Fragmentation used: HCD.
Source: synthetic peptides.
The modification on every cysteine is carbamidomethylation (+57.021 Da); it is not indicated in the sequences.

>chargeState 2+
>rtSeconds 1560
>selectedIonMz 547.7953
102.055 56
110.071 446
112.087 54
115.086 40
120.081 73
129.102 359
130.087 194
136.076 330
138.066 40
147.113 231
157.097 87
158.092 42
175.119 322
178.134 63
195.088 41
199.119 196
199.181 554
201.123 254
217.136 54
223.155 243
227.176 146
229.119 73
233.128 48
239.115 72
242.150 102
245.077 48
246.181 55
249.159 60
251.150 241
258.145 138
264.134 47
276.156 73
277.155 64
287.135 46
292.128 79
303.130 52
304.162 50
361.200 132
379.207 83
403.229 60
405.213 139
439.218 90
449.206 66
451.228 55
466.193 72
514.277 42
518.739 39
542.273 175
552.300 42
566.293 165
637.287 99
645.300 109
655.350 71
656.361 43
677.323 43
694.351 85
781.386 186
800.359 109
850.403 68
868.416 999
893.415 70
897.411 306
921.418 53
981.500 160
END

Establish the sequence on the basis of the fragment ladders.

In neutral form, the 2+ precursor at m/z 547.7953 has a mass of 1093.576 Da.

y-ion series, C-terminus onward, starting at 19.018 (water plus a proton):
y1 175.119: +156.101 = R
y2 304.162: +129.043 = E
y3 403.229: +99.067 = V
y4 566.293: +163.064 = Y
y5 694.351: +128.058 = Q
y6 781.386: +87.035 = S
y7 868.416: +87.030 = S
y8 981.500: +113.084 = L/I
Between the last y ion and the whole peptide (MH+): 113.08 = L/I

Peptide match LLSSQYVER; calc. mass 1093.577 Da. The mass differences alone cannot distinguish L from I.

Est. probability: 99%
Peak labels: 102.055 imm. E, 112.087 imm. R-NH3, 136.076 imm. Y, 158.092 y1-NH3, 175.119 y1, 199.181 a2, 227.176 b2, 287.135 y2-NH3, 303.130 SSQ internal, 304.162 y2, 403.229 y3, 466.193 SSQY internal, 566.293 y4, 677.323 y5-NH3, 694.351 y5, 781.386 y6, 850.403 y7-H2O, 868.416 y7, 981.500 y8